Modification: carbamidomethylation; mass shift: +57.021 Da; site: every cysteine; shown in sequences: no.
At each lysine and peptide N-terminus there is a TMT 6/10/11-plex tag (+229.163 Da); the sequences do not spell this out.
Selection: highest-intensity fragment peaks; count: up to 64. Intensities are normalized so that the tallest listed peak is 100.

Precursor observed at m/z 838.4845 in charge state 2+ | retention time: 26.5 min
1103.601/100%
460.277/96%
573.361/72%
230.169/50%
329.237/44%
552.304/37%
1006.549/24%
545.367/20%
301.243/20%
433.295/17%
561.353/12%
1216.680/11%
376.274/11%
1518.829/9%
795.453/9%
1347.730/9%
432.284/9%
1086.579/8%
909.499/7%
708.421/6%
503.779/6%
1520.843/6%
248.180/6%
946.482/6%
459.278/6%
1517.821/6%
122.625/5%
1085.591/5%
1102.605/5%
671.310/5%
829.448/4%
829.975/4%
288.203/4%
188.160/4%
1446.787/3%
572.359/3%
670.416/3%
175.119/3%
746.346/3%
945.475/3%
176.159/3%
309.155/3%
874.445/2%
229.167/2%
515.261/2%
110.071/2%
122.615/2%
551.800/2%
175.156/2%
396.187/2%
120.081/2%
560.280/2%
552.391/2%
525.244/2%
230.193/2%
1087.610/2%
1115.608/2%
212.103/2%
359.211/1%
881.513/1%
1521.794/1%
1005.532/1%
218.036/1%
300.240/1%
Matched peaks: 376.27: y1; 433.30: y2; 561.35: y3; 708.42: y4; 795.45: y5; 909.50: y6; 1006.55: y7; 503.78: y7²⁺; 1103.60: y8; 552.30: y8²⁺; 1216.68: y9; 1347.73: y10; 329.24: b1; 460.28: b2; 573.36: b3; 670.42: b4; 881.51: b6; 1115.61: b8; 1085.59: y8-H2O; 1086.58: y8-NH3; 301.24: a1; 432.28: a2; 545.37: a3; 1087.61: a8; 829.98: parent-NH3²⁺; 212.10: PN internal; 309.16: PPN internal; 396.19: PPNS internal; 671.31: PPNSFQ internal; 120.08: immonium F; 230.17: intact tag
Proposed sequence: VMLPPNSFQGK
Match probability: 99%
Competing matches: none in contention
Formula: C71[13C]8H128N16[15N]2O19S
Share of listed intensity explained: 85%
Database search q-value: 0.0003
From protein: 2,4-dienoyl-CoA reductase [(3E)-enoyl-CoA-producing], mitochondrial (DECR1, A0A8V0YG03)
Position in protein: 78-88

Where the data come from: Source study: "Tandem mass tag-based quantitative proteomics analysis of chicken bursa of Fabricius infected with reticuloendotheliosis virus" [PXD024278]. Sample organism: Gallus gallus. Experimental condition: strain: specific-pathogen-free chicken; material: bursa of Fabricius; fraction: 5. Protease used: trypsin. Setup: Q Exactive Plus, HCD.